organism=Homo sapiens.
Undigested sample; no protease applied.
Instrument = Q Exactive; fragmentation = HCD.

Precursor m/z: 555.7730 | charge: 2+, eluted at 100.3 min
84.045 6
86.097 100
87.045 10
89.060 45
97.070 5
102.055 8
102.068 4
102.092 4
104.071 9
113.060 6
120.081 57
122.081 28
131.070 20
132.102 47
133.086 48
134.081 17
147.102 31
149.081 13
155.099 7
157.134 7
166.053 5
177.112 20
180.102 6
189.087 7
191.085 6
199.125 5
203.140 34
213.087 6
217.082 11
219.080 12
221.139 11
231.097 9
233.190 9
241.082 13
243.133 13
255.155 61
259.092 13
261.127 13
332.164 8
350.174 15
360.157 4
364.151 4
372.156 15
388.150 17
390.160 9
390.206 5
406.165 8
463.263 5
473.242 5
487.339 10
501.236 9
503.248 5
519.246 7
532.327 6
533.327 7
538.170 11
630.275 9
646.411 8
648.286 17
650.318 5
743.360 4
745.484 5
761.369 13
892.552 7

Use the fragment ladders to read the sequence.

Charge 2+ and m/z 555.7730 put the neutral mass of the precursor at 1109.531 Da.

y ions in order from the C-terminus, measured from water plus a proton (19.018):
y1 132.102: +113.084 = L/I
y2 203.140: +71.038 = A
y3 350.174: +147.034 = M(+15.99)
y4 463.263: +113.089 = L/I
From the last y ion to the whole peptide (MH+): 647.28 = a gap that this step does not resolve

The b-ion series, read from the N-terminus, with a start of 1.007 (one proton):
b2 259.092: +258.085 = perhaps E + E
b3 406.165: +147.073 = F
b4 519.246: +113.081 = L/I
b5 648.286: +129.040 = E
b6 761.369: +113.083 = L/I
The last b ion falls 331.16 short of MH+ minus water, which corresponds to a gap that this step does not resolve

Result: <258.085>FLELM[Oxidation]AL, incomplete where a mass is shown. Any L could be I.

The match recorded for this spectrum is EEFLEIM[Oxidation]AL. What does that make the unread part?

258.085 = EE (calculated 258.085)
Whole peptide: calculated 1109.531 Da, measured 1109.531.

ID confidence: high
Fragment assignments: 84.045: imm. E-H2O, 86.097: imm. L/I, 102.055: a1, 120.081: imm. F, 132.102: y1, 191.085: int M[Oxidation]A-CO, 203.140: y2, 219.080: int M[Oxidation]A, 231.097: a2, 241.082: b2-H2O, 243.133: int LE, 259.092: b2, 261.127: int IM[Oxidation], 332.164: y3-H2O, 350.174: y3, 388.150: b3-H2O, 390.206: int EFL, 406.165: b3, 463.263: y4, 501.236: b4-H2O, 519.246: b4, 630.275: b5-H2O, 648.286: b5, 743.360: b6-H2O, 761.369: b6